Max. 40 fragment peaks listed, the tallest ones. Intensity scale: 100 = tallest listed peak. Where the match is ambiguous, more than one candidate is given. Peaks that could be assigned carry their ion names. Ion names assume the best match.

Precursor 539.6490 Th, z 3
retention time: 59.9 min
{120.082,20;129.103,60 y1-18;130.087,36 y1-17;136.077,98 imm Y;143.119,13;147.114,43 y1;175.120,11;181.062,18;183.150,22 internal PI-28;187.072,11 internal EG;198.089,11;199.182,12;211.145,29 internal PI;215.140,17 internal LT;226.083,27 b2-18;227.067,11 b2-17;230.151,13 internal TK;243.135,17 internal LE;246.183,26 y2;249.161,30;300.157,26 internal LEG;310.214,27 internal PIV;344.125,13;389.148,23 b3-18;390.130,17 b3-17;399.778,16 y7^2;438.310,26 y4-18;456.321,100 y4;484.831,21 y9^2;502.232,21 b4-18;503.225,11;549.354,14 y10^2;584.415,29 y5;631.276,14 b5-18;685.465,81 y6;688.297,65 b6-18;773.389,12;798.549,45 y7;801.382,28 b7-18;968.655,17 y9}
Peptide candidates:
1) QDYLEGLLTKPIVK [0.99]
Mass error: +4.1 ppm
Matched intensity: 87%
Bonds covered: 8 of 13
Residues the ladder does not order: Q1-L4, G6-L7, P11-I12

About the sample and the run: This one is from Homo sapiens. These are HCD spectra.